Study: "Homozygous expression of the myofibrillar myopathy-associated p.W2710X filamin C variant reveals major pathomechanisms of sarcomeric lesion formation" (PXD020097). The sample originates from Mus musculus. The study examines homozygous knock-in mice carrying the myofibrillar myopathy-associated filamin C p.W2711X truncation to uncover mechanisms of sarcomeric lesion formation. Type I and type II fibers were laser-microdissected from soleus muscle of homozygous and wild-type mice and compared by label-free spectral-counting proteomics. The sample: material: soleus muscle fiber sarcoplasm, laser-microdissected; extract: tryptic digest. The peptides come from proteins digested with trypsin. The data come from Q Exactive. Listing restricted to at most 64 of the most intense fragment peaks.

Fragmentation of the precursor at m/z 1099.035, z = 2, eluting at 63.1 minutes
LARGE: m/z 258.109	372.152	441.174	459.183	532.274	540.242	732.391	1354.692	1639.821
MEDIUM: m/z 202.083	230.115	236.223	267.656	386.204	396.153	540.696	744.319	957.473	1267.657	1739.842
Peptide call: (+57.02)-AENSVGEVSSSTFLTVQEQK - 0.40
Neutral mass: 2196.055 Da
Ions assigned:
ion	m/z
internal NS	202.08
a2+	230.12
b2+	258.11
b3+	372.15
y3-H2O+	386.20
b4-H2O+	441.17
b4+	459.18
y4+	532.27
b5-H2O+	540.24
y6+	732.39
b7+	744.32
y11+	1267.66
y12+	1354.69
y15+	1639.82